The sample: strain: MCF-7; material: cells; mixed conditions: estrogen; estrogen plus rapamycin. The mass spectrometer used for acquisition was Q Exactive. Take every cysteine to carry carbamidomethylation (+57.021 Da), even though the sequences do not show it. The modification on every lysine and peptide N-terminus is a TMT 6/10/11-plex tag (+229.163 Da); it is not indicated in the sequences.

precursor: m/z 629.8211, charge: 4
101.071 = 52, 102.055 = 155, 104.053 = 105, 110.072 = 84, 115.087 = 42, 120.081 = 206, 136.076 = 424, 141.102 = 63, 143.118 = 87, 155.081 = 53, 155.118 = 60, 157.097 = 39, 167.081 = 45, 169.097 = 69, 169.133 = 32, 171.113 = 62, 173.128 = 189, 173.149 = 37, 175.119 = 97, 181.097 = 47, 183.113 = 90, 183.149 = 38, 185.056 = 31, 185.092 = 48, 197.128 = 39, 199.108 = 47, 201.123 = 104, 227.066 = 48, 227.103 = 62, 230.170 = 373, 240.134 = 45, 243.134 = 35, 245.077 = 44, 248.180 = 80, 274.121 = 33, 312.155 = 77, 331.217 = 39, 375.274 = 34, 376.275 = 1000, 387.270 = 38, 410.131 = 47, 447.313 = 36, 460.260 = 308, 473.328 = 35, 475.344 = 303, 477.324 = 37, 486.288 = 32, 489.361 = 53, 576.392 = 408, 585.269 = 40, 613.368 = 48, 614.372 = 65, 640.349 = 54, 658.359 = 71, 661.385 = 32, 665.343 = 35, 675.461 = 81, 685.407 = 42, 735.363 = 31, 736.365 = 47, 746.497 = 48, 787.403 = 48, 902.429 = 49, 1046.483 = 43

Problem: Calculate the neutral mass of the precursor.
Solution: 2515.255 Da, i.e. (m/z − 1.00728) × 4.

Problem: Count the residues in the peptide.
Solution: 19 residues in total.

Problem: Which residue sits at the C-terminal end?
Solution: Residue: lysine (K).

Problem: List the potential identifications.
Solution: TEPTEDSGIS[Phospho]LEMAAVTVK (confidence 85%); else TEPTEDS[Phospho]GISLEMAAVTVK (confidence 15%)
The doubt is over which residue is modified.

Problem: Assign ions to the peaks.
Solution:
y1 376.275
y3 576.392
tag ion 230.170
b2 460.260
y2 475.344
internal VT-CO 173.128
Imm-E 102.055
Imm-M 104.053
internal VT 201.123
internal VT-H2O 183.113
internal GI-CO 143.118
y4 675.461
b4 658.359
internal EP 227.103
internal GI 171.113
b4-H2O 640.349
b6 902.429
y5 746.497
b5 787.403
internal ED-H2O 227.066
internal S[Phospho]LE 410.131
internal PT 199.108
internal PT-H2O 181.097
internal ED 245.077
b8 1046.483
b1 331.217
internal LE 243.134
internal MAA 274.121

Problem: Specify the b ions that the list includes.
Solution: b1, b2, b4, b5, b6 and b8.

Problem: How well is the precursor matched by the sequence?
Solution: Against the calculated m/z of 629.8206, the error is +0.7 ppm.